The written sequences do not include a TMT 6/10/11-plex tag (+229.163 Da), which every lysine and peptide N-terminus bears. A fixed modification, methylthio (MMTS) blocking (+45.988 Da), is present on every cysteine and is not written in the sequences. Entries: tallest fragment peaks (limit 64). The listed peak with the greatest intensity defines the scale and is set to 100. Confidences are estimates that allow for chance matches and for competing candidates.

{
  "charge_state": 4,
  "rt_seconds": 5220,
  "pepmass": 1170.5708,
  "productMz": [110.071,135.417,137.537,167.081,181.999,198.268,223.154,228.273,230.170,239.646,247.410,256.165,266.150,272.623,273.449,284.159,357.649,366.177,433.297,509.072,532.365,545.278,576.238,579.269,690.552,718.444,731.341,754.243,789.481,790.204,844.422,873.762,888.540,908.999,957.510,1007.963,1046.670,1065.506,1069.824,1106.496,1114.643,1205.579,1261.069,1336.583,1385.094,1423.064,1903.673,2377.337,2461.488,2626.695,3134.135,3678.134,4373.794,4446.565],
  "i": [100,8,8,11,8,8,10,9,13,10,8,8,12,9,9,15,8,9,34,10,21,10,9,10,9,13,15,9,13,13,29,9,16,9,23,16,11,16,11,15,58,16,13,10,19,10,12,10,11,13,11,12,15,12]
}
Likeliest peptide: AEDEGILCVEGMAGGAVHIDYNCVPSVIYTHPEVAWVGK
Posterior probability: 0.90
Competing matches: none found
Mods: only the fixed ones | Calculated mass: 4678.2444 Da | Error: +2.1 ppm | Share of listed intensity explained: 51% | Backbone bonds with an ion: 12 of 38 | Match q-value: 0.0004 | Neutral mass: 4678.254 Da | Order taken from the database: A1-D3, E4-G5, E10-H18, I19-H31, P32-V34, G38-K39
Annotated peaks: 110.071 (Imm-H), 230.170 (cleaved tag), 266.150 (int. VPS-H2O), 284.159 (int. VPS), 366.177 (int. HID), 433.297 (y2), 532.365 (y3), 545.278 (b3), 718.444 (y4), 731.341 (b5), 789.481 (y5), 844.422 (b6), 957.510 (b7), 1007.963 (b18++), 1106.496 (b8), 1114.643 (y8), 1205.579 (b9)

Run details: Origin (species): Oryctolagus cuniculus. Conditions of this sample: strain: New Zealand White; material: left ventricular myocardium; tmt channels: daunorubicin-treated and saline control, 3 animals each. The proteins were cleaved with trypsin. Spectra were recorded on Q Exactive using HCD fragmentation.